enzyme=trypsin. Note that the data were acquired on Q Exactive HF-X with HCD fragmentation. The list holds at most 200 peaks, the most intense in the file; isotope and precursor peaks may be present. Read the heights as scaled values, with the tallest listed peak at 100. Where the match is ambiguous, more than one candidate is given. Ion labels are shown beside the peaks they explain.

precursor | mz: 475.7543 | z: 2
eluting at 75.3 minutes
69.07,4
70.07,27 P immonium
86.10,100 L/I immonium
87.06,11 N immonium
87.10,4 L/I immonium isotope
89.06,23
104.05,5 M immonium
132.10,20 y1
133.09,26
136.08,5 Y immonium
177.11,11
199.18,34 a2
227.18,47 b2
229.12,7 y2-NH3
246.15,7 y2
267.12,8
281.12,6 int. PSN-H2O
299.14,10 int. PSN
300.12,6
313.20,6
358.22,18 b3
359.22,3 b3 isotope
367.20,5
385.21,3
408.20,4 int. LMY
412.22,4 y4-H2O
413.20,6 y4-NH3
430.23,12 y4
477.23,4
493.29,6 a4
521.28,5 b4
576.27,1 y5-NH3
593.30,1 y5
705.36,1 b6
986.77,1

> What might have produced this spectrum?
1. ILMYPSNI	0.99

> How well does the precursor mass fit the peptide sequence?
The error is -0.3 ppm, given a calculated m/z of 475.7544.

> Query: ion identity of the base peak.
Peak m/z 86.10 -> L/I immonium: the immonium ion of leucine or isoleucine.

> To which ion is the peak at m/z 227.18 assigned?
m/z 227.18 = b2; the first 2 residues (IL), charge 1+.